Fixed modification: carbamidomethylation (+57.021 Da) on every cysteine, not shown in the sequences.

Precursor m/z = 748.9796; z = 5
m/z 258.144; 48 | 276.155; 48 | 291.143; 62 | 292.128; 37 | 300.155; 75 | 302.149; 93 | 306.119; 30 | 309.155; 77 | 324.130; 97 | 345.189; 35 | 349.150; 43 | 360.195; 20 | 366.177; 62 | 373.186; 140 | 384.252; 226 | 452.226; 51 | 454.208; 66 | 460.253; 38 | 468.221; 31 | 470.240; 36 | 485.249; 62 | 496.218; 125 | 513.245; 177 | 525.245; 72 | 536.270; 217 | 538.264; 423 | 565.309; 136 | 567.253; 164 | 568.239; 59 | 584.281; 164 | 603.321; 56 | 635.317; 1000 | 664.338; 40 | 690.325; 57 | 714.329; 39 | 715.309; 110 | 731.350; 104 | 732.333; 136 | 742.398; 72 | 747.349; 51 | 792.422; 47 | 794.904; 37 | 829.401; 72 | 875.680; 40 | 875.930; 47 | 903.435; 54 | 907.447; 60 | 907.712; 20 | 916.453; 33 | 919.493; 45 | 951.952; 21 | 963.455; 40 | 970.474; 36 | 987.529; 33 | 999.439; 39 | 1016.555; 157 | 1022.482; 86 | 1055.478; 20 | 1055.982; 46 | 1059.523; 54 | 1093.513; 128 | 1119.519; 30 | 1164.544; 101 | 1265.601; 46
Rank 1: IKGEHPGLSIGDVAKKLGEMWNNTAADDKQPYEK selected as M+1 (0.90)
Explained intensity: 26%
Protein match: High mobility group protein B1 (HMGB1, P09429)
Residues: 113-146
Organism: Homo sapiens
Stretches of unproven order: I1-H5, P6-G7, L8-S9, G11-K15, L17-W21, K29-Q30, P31-Y32, E33-K34
Peak annotations:
m/z 258.144; 48 "y(2)-H2O" | 276.155; 48 "y(2)" | 291.143; 62 "unassigned" | 292.128; 37 "unassigned" | 300.155; 75 "int(LGE)" | 302.149; 93 "unassigned" | 306.119; 30 "int(GEH-H2O)" | 309.155; 77 "unassigned" | 324.130; 97 "int(GEH)" | 345.189; 35 "unassigned" | 349.150; 43 "unassigned" | 360.195; 20 "b(7)++" | 366.177; 62 "unassigned" | 373.186; 140 "unassigned" | 384.252; 226 "unassigned" | 452.226; 51 "int(KGEH)" | 454.208; 66 "unassigned" | 460.253; 38 "b(9)++" | 468.221; 31 "unassigned" | 470.240; 36 "unassigned" | 485.249; 62 "unassigned" | 496.218; 125 "unassigned" | 513.245; 177 "unassigned" | 525.245; 72 "unassigned" | 536.270; 217 "y(4)" | 538.264; 423 "unassigned" | 565.309; 136 "b(5)" | 567.253; 164 "unassigned" | 568.239; 59 "unassigned" | 584.281; 164 "unassigned" | 603.321; 56 "unassigned" | 635.317; 1000 "unassigned" | 664.338; 40 "unassigned" | 690.325; 57 "y(12)++" | 714.329; 39 "unassigned" | 715.309; 110 "unassigned" | 731.350; 104 "unassigned" | 732.333; 136 "unassigned" | 742.398; 72 "unassigned" | 747.349; 51 "y(13)++" | 792.422; 47 "y(6)" | 794.904; 37 "unassigned" | 829.401; 72 "unassigned" | 875.680; 40 "unassigned" | 875.930; 47 "unassigned" | 903.435; 54 "y(24)+++" | 907.447; 60 "y(7)" | 907.712; 20 "unassigned" | 916.453; 33 "unassigned" | 919.493; 45 "b(9)" | 951.952; 21 "unassigned" | 963.455; 40 "unassigned" | 970.474; 36 "unassigned" | 987.529; 33 "unassigned" | 999.439; 39 "unassigned" | 1016.555; 157 "unassigned" | 1022.482; 86 "y(8)" | 1055.478; 20 "y(18)++" | 1055.982; 46 "y(18)++ isotope" | 1059.523; 54 "unassigned" | 1093.513; 128 "y(9)" | 1119.519; 30 "y(19)++" | 1164.544; 101 "y(10)" | 1265.601; 46 "y(11)"

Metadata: Organism: Homo sapiens. Experimental condition: clinical group: rheumatoid arthritis; material: CD4+ T cells; method: LC-MS/MS Q Exactive. Cleavage enzyme: trypsin. The peptide ions were fragmented by HCD.